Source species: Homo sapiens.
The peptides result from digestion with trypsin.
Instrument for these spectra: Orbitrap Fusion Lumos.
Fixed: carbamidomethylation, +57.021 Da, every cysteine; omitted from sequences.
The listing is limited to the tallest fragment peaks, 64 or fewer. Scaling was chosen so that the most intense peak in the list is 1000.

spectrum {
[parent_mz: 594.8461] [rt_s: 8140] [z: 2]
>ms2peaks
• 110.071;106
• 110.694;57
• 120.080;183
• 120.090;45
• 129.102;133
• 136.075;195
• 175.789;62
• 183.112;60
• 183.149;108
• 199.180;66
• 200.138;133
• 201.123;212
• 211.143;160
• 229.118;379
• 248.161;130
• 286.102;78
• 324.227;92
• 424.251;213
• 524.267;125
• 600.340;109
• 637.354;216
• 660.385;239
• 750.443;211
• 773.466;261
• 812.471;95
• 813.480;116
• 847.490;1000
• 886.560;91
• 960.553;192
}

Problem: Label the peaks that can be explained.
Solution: 248.161: y2 +TK; 524.267: y4 +FE; 637.354: y5 +L; 750.443: y6 +L; 847.490: y7 +P; 424.251: y7 2+; 229.118: b2 +LD; 129.102: y1-H2O; 201.123: a2; 183.149: internal-IP-CO; 211.143: internal-IP; 324.227: internal-IPL; 600.340: internal-PLLFE; 120.080: imm. F

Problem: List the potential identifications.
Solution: {"LDIPLLFETK": 0.99}

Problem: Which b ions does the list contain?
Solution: b2.

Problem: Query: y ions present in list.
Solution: y2, y4, y5, y6 and y7.